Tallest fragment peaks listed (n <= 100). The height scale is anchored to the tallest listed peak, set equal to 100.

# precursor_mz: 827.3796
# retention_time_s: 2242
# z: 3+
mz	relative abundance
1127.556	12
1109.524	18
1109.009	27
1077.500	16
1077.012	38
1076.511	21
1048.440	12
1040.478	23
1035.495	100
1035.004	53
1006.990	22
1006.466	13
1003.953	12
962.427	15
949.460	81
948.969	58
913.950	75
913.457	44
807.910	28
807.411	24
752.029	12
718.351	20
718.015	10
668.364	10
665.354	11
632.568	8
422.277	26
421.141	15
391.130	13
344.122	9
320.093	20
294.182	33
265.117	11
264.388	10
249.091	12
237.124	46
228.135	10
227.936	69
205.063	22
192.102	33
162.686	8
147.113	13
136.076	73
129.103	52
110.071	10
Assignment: YTM(ox)GDAPDYDRSQWLNEKFK
Probability correct: 0.99
Other possibilities: none
Mods: oxidation on M3
Error: +2.2 ppm
Explained intensity: 43%
Order not fixed by the main ion series: Y1-T2, G4-D5, P7-D8, Y9-D10, R11-L15, N16-E17
Marked peaks:
  129.103 y1-18
  136.076 immonium Y
  147.113 y1
  237.124 a2
  265.117 b2
  294.182 y2
  320.093 M(ox)GD internal
  391.130 M(ox)GDA internal
  421.141 TM(ox)GD internal
  422.277 y3
  665.354 y5
  668.364 y10^2
  807.411 y12^2
  807.910 y12^2+i
  913.457 y14^2
  948.969 y15^2
  1035.004 y17^2

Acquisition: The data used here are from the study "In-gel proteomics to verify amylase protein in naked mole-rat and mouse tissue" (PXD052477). The study covers Mus musculus and Heterocephalus glaber. Conditions of this sample: extract: in-gel tryptic digest. Protein cleavage by trypsin. Recorded with HCD fragmentation (instrument: Orbitrap Exploris 480).